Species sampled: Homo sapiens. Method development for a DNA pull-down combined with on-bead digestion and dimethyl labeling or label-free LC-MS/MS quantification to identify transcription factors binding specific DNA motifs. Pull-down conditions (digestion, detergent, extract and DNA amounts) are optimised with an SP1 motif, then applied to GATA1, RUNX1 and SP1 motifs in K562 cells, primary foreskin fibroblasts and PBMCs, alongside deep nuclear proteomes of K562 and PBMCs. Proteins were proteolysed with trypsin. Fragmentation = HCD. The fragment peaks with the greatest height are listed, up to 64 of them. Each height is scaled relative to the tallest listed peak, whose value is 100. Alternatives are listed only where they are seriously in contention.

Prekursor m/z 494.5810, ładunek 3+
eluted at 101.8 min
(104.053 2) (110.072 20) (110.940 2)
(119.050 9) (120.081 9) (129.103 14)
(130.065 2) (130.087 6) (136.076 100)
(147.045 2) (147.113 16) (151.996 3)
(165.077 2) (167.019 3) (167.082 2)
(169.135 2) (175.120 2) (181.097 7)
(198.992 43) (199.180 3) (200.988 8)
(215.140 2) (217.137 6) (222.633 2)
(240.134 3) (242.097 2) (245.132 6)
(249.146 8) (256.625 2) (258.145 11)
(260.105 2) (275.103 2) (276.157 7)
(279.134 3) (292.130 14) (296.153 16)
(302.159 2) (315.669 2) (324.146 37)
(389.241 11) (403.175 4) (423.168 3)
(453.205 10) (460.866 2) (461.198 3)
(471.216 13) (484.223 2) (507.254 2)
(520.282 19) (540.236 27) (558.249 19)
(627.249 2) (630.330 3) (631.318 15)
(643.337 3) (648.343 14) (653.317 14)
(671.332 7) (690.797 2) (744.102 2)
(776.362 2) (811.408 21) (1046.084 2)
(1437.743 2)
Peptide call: HWFSIYQMLEK (0.99)
Modifications: none
Monoisotopic mass: 1480.7173 Da
Share of listed intensity explained: 76%
Bonds covered: 9 of 10
From protein: Midasin (MDN1, Q9NU22)
Precursor neutral mass: 1480.721 Da
Residues the ladder does not order: H1-W2
Labelled peaks:
104.05  imm M
110.07  imm H
120.08  imm F
129.10  y1-H2O
130.09  y1-NH3
136.08  imm Y
147.11  y1
217.14  ML-CO internal
245.13  ML internal
258.15  y2-H2O
260.11  QM internal
276.16  y2
292.13  YQ internal
296.15  a2
315.67  y5-H2O++
324.15  b2
389.24  y3
423.17  YQM internal
453.21  b3-H2O
471.22  b3
520.28  y4
540.24  b4-H2O
558.25  b4
630.33  y5-H2O
631.32  y5-NH3
643.34  a5
648.34  y5
653.32  b5-H2O
671.33  b5
811.41  y6